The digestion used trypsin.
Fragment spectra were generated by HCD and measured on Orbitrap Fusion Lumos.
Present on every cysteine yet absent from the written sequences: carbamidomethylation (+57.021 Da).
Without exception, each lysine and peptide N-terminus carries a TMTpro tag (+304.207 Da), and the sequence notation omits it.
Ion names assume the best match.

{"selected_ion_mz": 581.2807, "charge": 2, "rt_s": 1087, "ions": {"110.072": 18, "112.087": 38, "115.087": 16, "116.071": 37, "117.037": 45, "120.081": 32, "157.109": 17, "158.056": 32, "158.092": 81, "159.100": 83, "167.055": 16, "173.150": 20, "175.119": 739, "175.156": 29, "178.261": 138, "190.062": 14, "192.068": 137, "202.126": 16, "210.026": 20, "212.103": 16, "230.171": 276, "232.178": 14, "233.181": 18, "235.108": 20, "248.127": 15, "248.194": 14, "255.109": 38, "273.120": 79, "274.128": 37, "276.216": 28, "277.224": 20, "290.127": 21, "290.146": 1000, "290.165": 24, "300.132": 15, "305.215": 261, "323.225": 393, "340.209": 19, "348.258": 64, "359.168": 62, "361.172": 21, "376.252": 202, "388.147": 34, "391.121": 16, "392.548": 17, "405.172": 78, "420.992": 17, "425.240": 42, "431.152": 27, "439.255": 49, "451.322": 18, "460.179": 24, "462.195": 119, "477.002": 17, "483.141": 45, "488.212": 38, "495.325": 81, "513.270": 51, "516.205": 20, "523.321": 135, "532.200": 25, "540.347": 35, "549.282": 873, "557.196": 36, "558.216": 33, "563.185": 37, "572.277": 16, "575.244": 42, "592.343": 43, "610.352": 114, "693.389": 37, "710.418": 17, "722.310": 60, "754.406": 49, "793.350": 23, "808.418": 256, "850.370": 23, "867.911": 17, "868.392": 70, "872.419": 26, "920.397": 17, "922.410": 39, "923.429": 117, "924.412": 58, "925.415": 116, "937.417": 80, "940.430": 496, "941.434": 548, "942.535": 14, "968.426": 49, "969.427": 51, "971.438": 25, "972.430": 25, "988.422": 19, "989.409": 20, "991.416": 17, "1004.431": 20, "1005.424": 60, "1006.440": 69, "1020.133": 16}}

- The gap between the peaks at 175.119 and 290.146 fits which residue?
  Taking the difference yields 115.027, in agreement with aspartate (D), residue mass 115.027.

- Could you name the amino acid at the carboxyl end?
  R = arginine.

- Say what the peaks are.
  175.119 = y1, 290.146 = y2, 405.172 = y3, 376.252 = b1, 523.321 = b2, 610.352 = b3, 872.419 = b5, 157.109 = y1-H2O, 158.092 = y1-NH3, 273.120 = y2-NH3, 388.147 = y3-NH3, 488.212 = y4-CH4SO, 575.244 = y5-CH4SO, 722.310 = y6-CH4SO, 592.343 = b3-H2O, 693.389 = b4-CH4SO, 808.418 = b5-CH4SO, 969.427 = b6-H2O, 348.258 = a1, 495.325 = a2, 549.282 = precursor-CH4SO²⁺, 572.277 = precursor-H2O²⁺, 112.087 = immonium R-NH3, 120.081 = immonium F, 305.215 = cleaved tag

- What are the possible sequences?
  * AFSM[Oxidation]DDR - 0.99

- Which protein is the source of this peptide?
  Toll-interacting protein (Tollip, Q9QZ06), residues 124 to 130.

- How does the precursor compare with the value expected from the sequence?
  Against the calculated m/z of 581.2801, the error is +1.0 ppm.

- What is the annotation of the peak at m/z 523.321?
  m/z 523.321 is due to b2, that is, the first 2 residues (AF), charge 1+.